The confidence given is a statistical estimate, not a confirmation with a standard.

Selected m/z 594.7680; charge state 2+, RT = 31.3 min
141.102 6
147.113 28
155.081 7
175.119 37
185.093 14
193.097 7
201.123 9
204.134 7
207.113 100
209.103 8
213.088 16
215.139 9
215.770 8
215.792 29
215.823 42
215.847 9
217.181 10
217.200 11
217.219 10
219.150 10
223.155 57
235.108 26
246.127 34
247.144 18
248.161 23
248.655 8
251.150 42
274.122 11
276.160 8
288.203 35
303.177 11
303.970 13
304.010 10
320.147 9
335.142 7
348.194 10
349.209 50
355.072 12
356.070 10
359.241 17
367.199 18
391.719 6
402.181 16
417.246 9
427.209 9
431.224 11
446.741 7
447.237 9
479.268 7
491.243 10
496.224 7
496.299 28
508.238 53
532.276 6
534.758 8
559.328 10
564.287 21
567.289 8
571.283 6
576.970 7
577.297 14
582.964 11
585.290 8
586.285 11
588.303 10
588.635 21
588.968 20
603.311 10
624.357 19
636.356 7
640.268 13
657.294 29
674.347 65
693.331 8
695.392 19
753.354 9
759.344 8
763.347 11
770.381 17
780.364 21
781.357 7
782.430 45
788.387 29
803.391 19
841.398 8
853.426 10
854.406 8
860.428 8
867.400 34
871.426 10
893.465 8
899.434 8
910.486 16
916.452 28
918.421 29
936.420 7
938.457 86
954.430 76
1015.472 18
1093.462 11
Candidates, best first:
  SFSSSENFQR [99%]
Modifications: none; Formula: C50H73N15O19; Calculated mass: 1187.5207 Da; Cleavages seen: 7 of 9; Protein: RNA-binding protein 7 (RBM7, Q3MHY8); Species: Bos taurus; Precursor neutral mass: 1187.521 Da
Fragment ions: a2 (207.113) | y8 (954.430) | y1 (175.119) | y7 (867.400) | b2 (235.108) | y6 (780.364) | y4 (564.287) | y2 (303.177) | y6-NH3 (763.347) | y5 (693.331) | y8-H2O (936.420)
Apparently also in the isolation window: QQREDITQSAQHALR, 3+, precursor 594.31. Ions: y2 (288.203) | y3 (359.241) | y4 (496.299) | y5 (624.357) | b5 (657.294) | y6 (695.392) | b6 (770.381) | y7 (782.430) | b7 (871.426) | y8 (910.486)

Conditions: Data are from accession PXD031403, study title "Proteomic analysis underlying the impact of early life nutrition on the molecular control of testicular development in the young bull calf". Sample: Bos taurus. Experimental condition: material: testes parenchyma. enzyme=trypsin. MS instrument: Q Exactive | fragmentation: HCD.